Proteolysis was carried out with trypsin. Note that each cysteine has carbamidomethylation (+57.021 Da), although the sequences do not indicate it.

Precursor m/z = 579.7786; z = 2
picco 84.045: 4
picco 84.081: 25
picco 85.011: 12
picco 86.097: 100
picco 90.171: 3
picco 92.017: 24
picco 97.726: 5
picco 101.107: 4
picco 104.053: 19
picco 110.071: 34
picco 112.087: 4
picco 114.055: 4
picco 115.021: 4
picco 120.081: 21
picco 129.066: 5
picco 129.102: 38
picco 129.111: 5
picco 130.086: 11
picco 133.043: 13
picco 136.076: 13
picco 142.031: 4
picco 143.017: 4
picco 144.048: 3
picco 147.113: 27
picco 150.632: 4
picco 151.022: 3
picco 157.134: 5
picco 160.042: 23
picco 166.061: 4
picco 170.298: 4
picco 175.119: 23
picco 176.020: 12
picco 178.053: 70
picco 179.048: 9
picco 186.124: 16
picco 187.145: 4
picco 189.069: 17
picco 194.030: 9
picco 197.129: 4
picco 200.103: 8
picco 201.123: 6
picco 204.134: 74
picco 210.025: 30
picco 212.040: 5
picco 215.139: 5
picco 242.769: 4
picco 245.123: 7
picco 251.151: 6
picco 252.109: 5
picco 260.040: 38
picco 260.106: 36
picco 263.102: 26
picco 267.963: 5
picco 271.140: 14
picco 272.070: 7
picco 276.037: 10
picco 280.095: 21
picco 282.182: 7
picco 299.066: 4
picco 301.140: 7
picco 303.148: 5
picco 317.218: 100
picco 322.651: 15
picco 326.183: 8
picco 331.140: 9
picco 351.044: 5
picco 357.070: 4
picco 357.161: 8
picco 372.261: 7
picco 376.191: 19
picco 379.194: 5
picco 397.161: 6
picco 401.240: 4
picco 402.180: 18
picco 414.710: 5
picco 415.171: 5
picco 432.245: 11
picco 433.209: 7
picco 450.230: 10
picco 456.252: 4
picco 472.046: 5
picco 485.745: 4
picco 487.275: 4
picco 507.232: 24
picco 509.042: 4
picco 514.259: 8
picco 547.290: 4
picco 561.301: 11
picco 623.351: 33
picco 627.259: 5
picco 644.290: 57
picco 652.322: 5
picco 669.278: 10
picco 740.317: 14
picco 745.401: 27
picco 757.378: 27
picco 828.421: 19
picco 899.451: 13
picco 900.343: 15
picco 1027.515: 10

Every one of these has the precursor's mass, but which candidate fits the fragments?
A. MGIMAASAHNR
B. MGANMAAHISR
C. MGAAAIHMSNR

(C)

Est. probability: 99%
Peak identities:
  86.097 imm(L/I)
  644.290 y5
  260.106 b3
  110.071 imm(H)
  757.378 y6
  507.232 y4
  175.119 y1
  828.421 y7
  104.053 imm(M)
  376.191 y3
  402.180 b5
  189.069 b2
  322.651 y5^2
  271.140 int. GAAA
  899.451 y8
  1027.515 y10
  450.230 y8^2
  331.140 b4
  514.259 y10^2
  200.103 int. GAA
  303.148 a4
  652.322 b7
  414.710 y7^2
  379.194 y6^2
  627.259 y5-NH3
  112.087 imm(R-NH3)
  485.745 y9^2